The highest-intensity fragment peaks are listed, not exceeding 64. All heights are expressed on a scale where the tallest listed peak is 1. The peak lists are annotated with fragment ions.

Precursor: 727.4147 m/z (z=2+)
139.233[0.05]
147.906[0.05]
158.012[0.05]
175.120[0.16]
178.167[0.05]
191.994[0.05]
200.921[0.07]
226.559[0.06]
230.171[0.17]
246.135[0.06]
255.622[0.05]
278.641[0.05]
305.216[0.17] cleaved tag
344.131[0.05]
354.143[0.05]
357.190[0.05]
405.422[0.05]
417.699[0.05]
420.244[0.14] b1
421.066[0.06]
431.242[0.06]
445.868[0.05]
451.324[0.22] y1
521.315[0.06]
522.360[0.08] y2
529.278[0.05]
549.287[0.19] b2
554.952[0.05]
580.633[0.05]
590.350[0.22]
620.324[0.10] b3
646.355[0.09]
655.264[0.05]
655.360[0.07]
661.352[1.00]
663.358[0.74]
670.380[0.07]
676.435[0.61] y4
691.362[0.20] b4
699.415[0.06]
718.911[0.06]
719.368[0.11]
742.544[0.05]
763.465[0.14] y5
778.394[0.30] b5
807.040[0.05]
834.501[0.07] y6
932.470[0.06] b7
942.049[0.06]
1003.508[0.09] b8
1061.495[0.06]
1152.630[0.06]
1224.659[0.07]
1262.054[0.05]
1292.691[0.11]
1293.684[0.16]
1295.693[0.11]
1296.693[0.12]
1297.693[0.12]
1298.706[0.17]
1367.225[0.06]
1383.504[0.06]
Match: (tmtpro)-DEAASPGAK(tmtpro)
Confidence in the match: near certain
PTMs: a TMTpro tag on the N-terminus and a TMTpro tag on K9; Chemical formula: C50[13C]14H106N12[15N]4O21; Monoisotopic mass: 1452.8070 Da; Precursor mass error: +5.4 ppm; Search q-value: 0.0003

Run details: Source organism: Mus musculus. Sample details: run type: fraction series; material: hippocampus; fraction: 27. The digestion used trypsin. MS2 spectra: HCD, acquired on Orbitrap Exploris 480.